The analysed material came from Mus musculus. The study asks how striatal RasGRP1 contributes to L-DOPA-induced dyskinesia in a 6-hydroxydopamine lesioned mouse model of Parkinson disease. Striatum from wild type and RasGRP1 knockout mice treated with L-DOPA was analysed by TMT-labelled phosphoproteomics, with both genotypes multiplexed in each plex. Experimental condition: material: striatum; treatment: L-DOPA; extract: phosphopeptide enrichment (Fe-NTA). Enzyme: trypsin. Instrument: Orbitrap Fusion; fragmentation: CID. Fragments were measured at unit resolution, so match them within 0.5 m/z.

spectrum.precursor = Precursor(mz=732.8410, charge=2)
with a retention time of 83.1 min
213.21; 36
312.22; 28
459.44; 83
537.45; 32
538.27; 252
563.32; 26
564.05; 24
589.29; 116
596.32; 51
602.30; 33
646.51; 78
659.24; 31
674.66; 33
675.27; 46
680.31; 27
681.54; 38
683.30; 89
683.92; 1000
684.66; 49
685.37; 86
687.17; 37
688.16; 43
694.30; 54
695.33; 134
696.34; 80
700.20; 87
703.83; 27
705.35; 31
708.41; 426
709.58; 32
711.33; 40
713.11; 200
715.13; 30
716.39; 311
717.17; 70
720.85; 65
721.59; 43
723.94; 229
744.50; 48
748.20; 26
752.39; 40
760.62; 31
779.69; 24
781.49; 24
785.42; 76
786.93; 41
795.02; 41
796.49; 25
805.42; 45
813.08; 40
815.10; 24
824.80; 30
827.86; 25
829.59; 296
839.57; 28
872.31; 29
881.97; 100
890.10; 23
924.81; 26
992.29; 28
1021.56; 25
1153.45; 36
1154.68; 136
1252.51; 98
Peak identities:
precursor-H3PO4²⁺	683.92
b6-H3PO4	829.59
y5	538.27
precursor-H2O²⁺	723.94
b9-H3PO4	1154.68
b10²⁺	695.33
b9	1252.51
y6-H2O	687.17
y2	213.21
b8	1153.45
y6	705.35
b5	760.62
y8-H2O	872.31
y3	312.22
Candidates:
  [+229.1629]-LMTANS[+79.9663]PEVHG (prob. 0.99)
Modified residues: a TMT 6/10/11-plex tag on the N-terminus and phosphorylation on S6
Theoretical neutral mass: 1463.6683 Da
Intensity explained: 43%
Protein match: Stannin (Snn, P61807)